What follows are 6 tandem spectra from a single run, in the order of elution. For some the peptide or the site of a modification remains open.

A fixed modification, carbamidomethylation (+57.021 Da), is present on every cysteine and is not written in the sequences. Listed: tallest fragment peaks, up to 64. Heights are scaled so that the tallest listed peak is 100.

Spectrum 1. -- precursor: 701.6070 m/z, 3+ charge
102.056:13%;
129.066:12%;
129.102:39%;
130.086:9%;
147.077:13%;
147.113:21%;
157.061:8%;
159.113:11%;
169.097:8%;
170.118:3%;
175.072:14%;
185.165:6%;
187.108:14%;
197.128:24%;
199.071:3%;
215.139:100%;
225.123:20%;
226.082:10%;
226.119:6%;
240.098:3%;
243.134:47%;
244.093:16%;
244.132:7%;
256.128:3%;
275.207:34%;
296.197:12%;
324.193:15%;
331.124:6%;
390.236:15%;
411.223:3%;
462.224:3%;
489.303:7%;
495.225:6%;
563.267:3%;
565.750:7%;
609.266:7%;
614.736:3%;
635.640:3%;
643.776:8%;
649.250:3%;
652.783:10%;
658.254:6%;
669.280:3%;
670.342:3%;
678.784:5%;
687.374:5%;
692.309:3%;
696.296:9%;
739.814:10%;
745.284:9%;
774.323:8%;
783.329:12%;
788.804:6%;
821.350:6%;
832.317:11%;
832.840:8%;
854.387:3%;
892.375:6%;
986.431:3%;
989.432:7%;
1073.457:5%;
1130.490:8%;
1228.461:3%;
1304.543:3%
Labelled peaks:
- 147.113: y1
- 275.207: y2
- 390.236: y3
- 489.303: y4
- 243.134: b2
- 129.102: y1-H2O
- 130.086: y1-NH3
- 187.108: y3-NH3 2+
- 687.374: y6-H3PO4
- 614.736: y11-H3PO4 2+
- 658.254: y12-H3PO4 2+
- 745.284: y14-H3PO4 2+
- 788.804: y15-H3PO4 2+
- 832.317: y16-H3PO4 2+
- 225.123: b2-H2O
- 324.193: b3-H2O
- 411.223: b4-H2O
- 102.056: a1
- 215.139: a2
- 147.077: internal-SS-CO
- 157.061: internal-SS-H2O
- 175.072: internal-SS
Suggested sequence: ELVSSSSSGS(+79.97)DSDS(+79.97)EVDKK (tentative); ELVSSSSSGSDS(+79.97)DS(+79.97)EVDKK (speculative); ELVSSSSSGS(+79.97)DS(+79.97)DSEVDKK (speculative)
The peaks do not settle the modification site.

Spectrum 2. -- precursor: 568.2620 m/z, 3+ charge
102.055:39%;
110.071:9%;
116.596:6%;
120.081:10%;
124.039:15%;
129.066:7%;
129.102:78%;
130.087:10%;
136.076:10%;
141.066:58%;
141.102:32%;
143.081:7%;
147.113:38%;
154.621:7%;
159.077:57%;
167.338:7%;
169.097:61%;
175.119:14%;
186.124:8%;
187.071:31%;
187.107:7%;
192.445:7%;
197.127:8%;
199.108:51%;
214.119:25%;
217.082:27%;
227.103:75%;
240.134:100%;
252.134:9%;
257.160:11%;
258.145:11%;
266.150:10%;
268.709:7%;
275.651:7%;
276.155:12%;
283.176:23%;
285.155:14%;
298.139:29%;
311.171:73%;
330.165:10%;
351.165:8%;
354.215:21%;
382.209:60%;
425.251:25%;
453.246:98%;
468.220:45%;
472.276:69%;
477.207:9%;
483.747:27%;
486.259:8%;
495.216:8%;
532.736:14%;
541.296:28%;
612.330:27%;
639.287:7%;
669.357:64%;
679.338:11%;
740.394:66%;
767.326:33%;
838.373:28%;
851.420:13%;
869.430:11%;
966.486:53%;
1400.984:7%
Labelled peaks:
- 147.113: y1
- 276.155: y2
- 472.276: y4
- 767.326: y7
- 838.373: y8
- 532.736: y10 2+
- 187.071: b2
- 129.102: y1-H2O
- 130.087: y1-NH3
- 258.145: y2-H2O
- 541.296: y5-H3PO4
- 612.330: y6-H3PO4
- 669.357: y7-H3PO4
- 740.394: y8-H3PO4
- 869.430: y9-H3PO4
- 966.486: y10-H3PO4
- 483.747: y10-H3PO4 2+
- 159.077: a2
- 214.119: internal-AAA
- 240.134: internal-PAA
- 285.155: internal-AAAA
- 298.139: internal-EPA
- 311.171: internal-PAAA
- 382.209: internal-PAAAA
- 453.246: internal-PAAAAA
- 102.055: Imm-E
Suggested sequence: GEPAAAAAPEAGAS(+79.97)PVEK (firm)
Formula: C69H112N19O29P | Calculated mass: 1701.7611 Da | Mass error: +1.8 ppm | Order not shown by the fragments: G1-E2, P3-A8, P9-E10, G12-S14, P15-V16

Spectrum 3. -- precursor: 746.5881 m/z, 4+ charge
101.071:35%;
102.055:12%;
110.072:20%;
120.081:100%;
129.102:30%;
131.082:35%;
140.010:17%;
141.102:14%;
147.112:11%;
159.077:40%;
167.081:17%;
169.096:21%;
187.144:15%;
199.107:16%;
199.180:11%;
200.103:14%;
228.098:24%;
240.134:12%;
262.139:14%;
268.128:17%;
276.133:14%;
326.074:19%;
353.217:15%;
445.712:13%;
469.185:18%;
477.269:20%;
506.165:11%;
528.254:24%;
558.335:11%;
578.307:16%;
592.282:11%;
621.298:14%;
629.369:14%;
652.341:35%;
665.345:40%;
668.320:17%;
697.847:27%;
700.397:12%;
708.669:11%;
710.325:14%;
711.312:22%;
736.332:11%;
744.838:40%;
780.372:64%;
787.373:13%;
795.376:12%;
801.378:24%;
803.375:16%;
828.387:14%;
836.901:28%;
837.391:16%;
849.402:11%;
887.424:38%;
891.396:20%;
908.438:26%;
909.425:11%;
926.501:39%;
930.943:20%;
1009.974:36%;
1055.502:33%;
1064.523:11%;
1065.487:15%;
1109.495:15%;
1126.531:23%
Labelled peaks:
- 147.112: y1
- 262.139: y2
- 477.269: y4
- 578.307: y5
- 665.345: y6
- 780.372: y7
- 908.438: y8
- 1055.502: y9
- 528.254: y9 2+
- 1126.531: y10
- 803.375: y14 2+
- 887.424: y16 2+
- 930.943: y17 2+
- 1009.974: y19 2+
- 159.077: b2
- 326.074: b3
- 129.102: y1-H2O
- 891.396: y8-NH3
- 445.712: y8-H2O 2+
- 1109.495: y10-NH3
- 1065.487: y20-NH3 2+
- 228.098: b3-H3PO4
- 506.165: b5-H2O
- 668.320: b7-H3PO4
- 131.082: a2
- 141.102: internal-PA-CO
- 169.096: internal-PA
- 199.107: internal-PT
- 200.103: internal-AQ
- 276.133: internal-FQ
- 101.071: Imm-Q
- 102.055: Imm-E
- 110.072: Imm-H
- 120.081: Imm-F
Suggested sequence: SAS(+79.97)PTIEAQGTSPAHDNIAFQDSTSKDK (firm)
Formula: C121H192N35O51P | Calculated mass: 2982.3244 Da | Mass error: -0.4 ppm | Order not shown by the fragments: S1-A2, P4-Q9, G10-T11, P13-A14, H15-I18, S25-K26

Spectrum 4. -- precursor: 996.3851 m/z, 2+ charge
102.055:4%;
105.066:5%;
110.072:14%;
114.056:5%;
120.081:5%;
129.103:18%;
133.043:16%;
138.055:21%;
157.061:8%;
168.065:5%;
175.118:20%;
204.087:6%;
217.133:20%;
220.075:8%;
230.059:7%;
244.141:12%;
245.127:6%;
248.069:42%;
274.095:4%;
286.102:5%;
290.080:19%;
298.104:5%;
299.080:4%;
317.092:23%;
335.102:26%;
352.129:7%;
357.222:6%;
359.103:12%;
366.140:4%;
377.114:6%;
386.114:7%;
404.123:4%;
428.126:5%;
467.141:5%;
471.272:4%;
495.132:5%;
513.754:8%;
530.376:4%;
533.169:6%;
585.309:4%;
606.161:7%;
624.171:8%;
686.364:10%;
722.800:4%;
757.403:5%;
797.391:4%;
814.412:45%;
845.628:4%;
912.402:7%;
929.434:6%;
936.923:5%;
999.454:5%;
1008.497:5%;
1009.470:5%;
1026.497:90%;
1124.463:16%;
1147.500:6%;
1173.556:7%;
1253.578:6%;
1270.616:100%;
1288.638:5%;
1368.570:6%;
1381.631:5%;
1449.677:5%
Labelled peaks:
- 175.118: y1
- 912.402: y8
- 1124.463: y10
- 1368.570: y12
- 248.069: b2
- 335.102: b3
- 495.132: b4
- 624.171: b5
- 244.141: y2-H3PO4
- 357.222: y3-H3PO4
- 471.272: y4-H3PO4
- 585.309: y5-H3PO4
- 686.364: y6-H3PO4
- 757.403: y7-H3PO4
- 814.412: y8-H3PO4
- 929.434: y9-H3PO4
- 1026.497: y10-H3PO4
- 513.754: y10-H3PO4 2+
- 1173.556: y11-H3PO4
- 1270.616: y12-H3PO4
- 230.059: b2-H2O
- 317.092: b3-H2O
- 606.161: b5-H2O
- 133.043: a1
- 220.075: a2
- 217.133: internal-PF-CO
- 245.127: internal-PF
- 290.080: internal-CE
- 359.103: internal-SCE-H2O
- 377.114: internal-SCE
- 102.055: Imm-E
- 120.081: Imm-F
Suggested sequence: CSSCEPFPDGATNNLS(+79.97)R (firm)
Formula: C76H119N24O33PS2 | Calculated mass: 1990.7550 Da | Mass error: +0.3 ppm | Order not shown by the fragments: C1-S2, P6-F7, P8-D9, G10-S16

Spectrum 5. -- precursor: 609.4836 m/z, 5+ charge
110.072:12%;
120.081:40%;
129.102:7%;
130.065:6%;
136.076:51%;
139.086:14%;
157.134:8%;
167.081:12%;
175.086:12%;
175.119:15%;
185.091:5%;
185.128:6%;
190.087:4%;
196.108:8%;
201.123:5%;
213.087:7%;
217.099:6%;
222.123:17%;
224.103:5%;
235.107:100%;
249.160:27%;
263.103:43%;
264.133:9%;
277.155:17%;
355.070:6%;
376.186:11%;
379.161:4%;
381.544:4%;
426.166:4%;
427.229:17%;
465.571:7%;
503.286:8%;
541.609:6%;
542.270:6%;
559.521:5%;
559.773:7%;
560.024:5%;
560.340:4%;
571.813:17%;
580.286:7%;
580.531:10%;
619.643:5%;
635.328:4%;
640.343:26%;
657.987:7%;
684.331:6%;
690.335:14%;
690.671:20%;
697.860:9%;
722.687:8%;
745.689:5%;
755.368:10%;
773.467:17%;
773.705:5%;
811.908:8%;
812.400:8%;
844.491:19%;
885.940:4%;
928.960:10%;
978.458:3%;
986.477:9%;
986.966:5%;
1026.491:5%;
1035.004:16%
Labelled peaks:
- 175.119: y1
- 635.328: y5
- 503.286: y8 2+
- 571.813: y9 2+
- 381.544: y9 3+
- 640.343: y10 2+
- 427.229: y10 3+
- 697.860: y11 2+
- 465.571: y11 3+
- 755.368: y12 2+
- 811.908: y13 2+
- 541.609: y13 3+
- 928.960: y15 2+
- 619.643: y15 3+
- 986.477: y16 2+
- 657.987: y16 3+
- 1035.004: y17 2+
- 690.335: y17 3+
- 722.687: y18 3+
- 263.103: b2
- 426.166: b3
- 1026.491: y17-NH3 2+
- 235.107: a2
- 157.134: internal-LA-CO
- 185.091: internal-PD-CO
- 185.128: internal-LA
- 213.087: internal-PD
- 249.160: internal-YL-CO
- 277.155: internal-YL
- 376.186: internal-FLD
- 110.072: Imm-H
- 120.081: Imm-F
- 136.076: Imm-Y
- 690.671: y17 3+ isotope
Suggested sequence: DFYLATS(+79.97)PPDSFLDDHHLTRPHPER (good); DFYLAT(+79.97)SPPDSFLDDHHLTRPHPER (speculative)
The peaks do not settle the modification site.
Formula: C133H192N37O44P | Calculated mass: 3042.3661 Da | Mass error: +5.1 ppm | Order not shown by the fragments: D1-F2, L4-S7, S11-F12, L18-R20, P21-E24

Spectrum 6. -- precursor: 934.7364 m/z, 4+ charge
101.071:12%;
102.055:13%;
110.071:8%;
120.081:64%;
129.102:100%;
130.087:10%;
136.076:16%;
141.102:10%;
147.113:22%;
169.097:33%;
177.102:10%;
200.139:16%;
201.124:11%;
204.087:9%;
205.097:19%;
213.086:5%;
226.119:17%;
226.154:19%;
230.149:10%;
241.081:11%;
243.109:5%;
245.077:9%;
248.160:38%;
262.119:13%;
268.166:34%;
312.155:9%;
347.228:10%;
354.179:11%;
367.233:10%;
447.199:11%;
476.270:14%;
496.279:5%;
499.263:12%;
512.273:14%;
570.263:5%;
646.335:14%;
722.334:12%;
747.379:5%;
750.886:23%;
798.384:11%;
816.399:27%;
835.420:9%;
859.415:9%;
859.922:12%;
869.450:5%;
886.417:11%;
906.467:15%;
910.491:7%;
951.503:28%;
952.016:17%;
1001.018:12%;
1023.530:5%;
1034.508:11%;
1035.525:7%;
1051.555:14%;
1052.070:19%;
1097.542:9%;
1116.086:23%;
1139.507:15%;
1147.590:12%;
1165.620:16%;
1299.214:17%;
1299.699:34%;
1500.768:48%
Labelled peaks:
- 147.113: y1
- 248.160: y2
- 347.228: y3
- 476.270: y4
- 722.334: y6
- 835.420: y7
- 906.467: y8
- 1034.508: y9
- 1147.590: y10
- 1500.768: y13
- 750.886: y13 2+
- 951.503: y17 2+
- 1001.018: y18 2+
- 1051.555: y19 2+
- 1116.086: y20 2+
- 1165.620: y21 2+
- 1299.214: y24 2+
- 869.450: y32 4+
- 205.097: b2
- 262.119: b3
- 447.199: b5
- 646.335: b7
- 747.379: b8
- 1139.507: b11
- 570.263: b11 2+
- 129.102: y1-H2O
- 130.087: y1-NH3
- 230.149: y2-H2O
- 816.399: b9-H3PO4
- 859.415: b17-H2O 2+
- 859.922: b17-NH3 2+
- 177.102: a2
- 141.102: internal-PA-CO
- 169.097: internal-PA
- 200.139: internal-AK
- 201.124: internal-TV
- 226.119: internal-PQ
- 226.154: internal-PK
- 243.109: internal-GGQ
- 245.077: internal-DE
- 268.166: internal-PAV
- 354.179: internal-PQQ
- 367.233: internal-PAVV
- 496.279: internal-PAVVE
- 101.071: Imm-Q
- 102.055: Imm-E
- 120.081: Imm-F
Suggested sequence: FGGGQAKTS(+79.97)PKPAVVETVTTAKPQQIQALMDEVTK (firm)
Formula: C160H268N43O55PS | Calculated mass: 3734.8954 Da | Mass error: +5.6 ppm | Order not shown by the fragments: F1-G2, G4-Q5, A6-K7, S9-K11, P12-V14, T19-K22, P23-Q25, M30-D31

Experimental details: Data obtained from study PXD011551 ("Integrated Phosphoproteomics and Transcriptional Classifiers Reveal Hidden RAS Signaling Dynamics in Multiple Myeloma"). The sample was prepared from Homo sapiens. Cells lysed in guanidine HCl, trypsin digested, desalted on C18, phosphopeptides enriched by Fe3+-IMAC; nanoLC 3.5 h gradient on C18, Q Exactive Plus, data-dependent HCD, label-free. Sample details: health: multiple myeloma; strain: AMO-1; extract: phosphopeptide enrichment (Fe3+-IMAC). The proteins had been digested by trypsin. Fragmentation was carried out by HCD, with Q Exactive Plus as the instrument.